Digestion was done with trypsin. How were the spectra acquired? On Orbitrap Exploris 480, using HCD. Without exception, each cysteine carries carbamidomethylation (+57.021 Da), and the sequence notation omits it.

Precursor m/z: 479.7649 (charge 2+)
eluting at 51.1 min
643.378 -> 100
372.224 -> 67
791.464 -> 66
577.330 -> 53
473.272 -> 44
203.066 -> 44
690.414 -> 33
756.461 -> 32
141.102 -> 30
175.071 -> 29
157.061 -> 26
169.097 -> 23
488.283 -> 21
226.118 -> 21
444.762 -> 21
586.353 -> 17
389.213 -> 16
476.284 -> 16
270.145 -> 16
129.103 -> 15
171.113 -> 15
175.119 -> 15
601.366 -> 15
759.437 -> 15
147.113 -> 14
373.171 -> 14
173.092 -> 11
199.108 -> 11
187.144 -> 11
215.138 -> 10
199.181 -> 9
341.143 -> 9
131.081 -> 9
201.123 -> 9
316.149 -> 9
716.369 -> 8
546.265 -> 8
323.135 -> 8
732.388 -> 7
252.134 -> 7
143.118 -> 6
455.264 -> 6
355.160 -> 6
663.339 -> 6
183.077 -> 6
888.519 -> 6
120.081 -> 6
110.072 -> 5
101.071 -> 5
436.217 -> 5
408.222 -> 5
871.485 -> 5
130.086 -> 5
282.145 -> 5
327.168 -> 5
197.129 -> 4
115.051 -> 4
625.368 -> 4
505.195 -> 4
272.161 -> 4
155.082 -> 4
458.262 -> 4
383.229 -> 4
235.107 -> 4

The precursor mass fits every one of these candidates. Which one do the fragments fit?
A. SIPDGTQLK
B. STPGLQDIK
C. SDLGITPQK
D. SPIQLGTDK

Option C, SDLGITPQK.

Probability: 0.99
Interpreted peaks: 101.071: Q immonium | 129.103: y1-H2O | 130.086: y1-NH3 | 147.113: y1 | 175.071: a2 | 203.066: b2 | 272.161: int(GIT) | 316.149: b3 | 327.168: int(TPQ) | 355.160: b4-H2O | 372.224: y3 | 373.171: b4 | 455.264: y4-H2O | 473.272: y4 | 586.353: y5 | 625.368: y6-H2O | 643.378: y6 | 756.461: y7 | 871.485: y8
Another precursor seems to contribute: APTLTTVTR [z=2] - 169.097: b2 | 175.119: y1 | 270.145: b3 | 383.229: b4 | 476.284: y4 | 577.330: y5 | 690.414: y6 | 791.464: y7 | 888.519: y8